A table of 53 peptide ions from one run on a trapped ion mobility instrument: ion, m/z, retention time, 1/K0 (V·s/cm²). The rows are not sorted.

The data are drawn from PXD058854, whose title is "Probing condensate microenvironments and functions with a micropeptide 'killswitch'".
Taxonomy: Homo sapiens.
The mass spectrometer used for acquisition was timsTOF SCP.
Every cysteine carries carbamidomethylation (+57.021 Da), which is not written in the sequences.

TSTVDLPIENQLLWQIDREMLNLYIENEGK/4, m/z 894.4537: 63.4 min, 1/K0 1.081
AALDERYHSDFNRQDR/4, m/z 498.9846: 16.5 min, 1/K0 0.784
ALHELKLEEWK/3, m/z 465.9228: 29.8 min, 1/K0 0.797
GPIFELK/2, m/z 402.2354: 34.5 min, 1/K0 0.753
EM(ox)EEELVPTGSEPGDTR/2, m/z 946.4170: 25.6 min, 1/K0 1.105
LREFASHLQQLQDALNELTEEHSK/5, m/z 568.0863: 49.6 min, 1/K0 0.881
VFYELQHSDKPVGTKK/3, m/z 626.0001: 18.9 min, 1/K0 0.887
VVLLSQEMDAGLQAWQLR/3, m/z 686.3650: 55.6 min, 1/K0 0.971
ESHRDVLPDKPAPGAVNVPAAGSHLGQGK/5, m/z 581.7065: 26.3 min, 1/K0 0.928
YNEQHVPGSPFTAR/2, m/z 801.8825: 24.1 min, 1/K0 1.061
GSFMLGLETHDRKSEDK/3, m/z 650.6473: 26.0 min, 1/K0 0.888
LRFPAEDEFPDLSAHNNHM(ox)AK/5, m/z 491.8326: 36.4 min, 1/K0 0.777
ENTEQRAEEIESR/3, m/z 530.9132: 14.8 min, 1/K0 0.806
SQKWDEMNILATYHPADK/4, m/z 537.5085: 38.1 min, 1/K0 0.842
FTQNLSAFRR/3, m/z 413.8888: 24.4 min, 1/K0 0.735
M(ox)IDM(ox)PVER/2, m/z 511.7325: 28.2 min, 1/K0 0.828
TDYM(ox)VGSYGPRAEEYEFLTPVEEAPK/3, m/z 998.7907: 43.0 min, 1/K0 1.048
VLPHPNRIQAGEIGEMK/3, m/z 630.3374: 27.0 min, 1/K0 0.870
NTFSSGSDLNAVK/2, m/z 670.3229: 23.4 min, 1/K0 0.958
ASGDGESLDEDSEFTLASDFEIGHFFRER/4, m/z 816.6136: 54.4 min, 1/K0 1.005
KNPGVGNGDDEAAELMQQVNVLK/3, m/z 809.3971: 44.5 min, 1/K0 1.041
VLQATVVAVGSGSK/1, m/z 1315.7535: 27.8 min, 1/K0 1.420
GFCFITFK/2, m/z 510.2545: 45.6 min, 1/K0 0.827
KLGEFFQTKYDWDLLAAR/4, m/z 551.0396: 48.3 min, 1/K0 0.806
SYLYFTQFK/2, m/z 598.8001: 41.8 min, 1/K0 0.915
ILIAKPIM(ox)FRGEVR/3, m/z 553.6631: 32.3 min, 1/K0 0.844
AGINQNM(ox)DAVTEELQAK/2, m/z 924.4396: 37.8 min, 1/K0 1.122
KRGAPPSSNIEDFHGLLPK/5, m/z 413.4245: 32.4 min, 1/K0 0.771
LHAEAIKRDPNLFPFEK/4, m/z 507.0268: 33.4 min, 1/K0 0.889
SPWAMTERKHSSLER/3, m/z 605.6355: 17.4 min, 1/K0 0.854
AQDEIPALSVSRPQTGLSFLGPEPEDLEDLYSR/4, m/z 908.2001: 55.9 min, 1/K0 0.963
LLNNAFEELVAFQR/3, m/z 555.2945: 54.7 min, 1/K0 0.839
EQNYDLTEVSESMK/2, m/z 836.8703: 32.7 min, 1/K0 1.088
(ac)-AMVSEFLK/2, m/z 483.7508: 53.0 min, 1/K0 0.815
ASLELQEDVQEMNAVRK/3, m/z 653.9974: 17.3 min, 1/K0 0.899
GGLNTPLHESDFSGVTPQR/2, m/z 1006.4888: 32.3 min, 1/K0 1.169
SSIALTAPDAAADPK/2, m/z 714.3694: 28.6 min, 1/K0 1.040
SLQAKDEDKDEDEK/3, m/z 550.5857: 10.7 min, 1/K0 0.806
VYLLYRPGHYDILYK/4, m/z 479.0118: 39.7 min, 1/K0 0.817
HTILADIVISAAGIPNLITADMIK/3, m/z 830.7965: 63.9 min, 1/K0 0.987
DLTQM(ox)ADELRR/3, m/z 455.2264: 35.4 min, 1/K0 0.746
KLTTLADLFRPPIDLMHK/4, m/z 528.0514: 52.5 min, 1/K0 0.827
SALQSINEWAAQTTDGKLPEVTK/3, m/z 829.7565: 45.7 min, 1/K0 0.980
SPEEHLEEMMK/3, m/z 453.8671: 28.1 min, 1/K0 0.780
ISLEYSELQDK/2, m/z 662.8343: 32.1 min, 1/K0 0.975
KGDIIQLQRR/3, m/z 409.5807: 17.5 min, 1/K0 0.736
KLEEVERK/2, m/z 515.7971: 10.8 min, 1/K0 0.858
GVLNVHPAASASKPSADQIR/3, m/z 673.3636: 23.1 min, 1/K0 0.960
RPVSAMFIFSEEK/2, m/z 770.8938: 40.2 min, 1/K0 1.044
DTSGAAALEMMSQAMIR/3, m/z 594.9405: 53.0 min, 1/K0 0.848
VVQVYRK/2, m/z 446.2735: 12.2 min, 1/K0 0.815
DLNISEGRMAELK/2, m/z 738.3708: 29.7 min, 1/K0 1.051
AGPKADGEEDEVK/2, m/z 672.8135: 11.4 min, 1/K0 0.942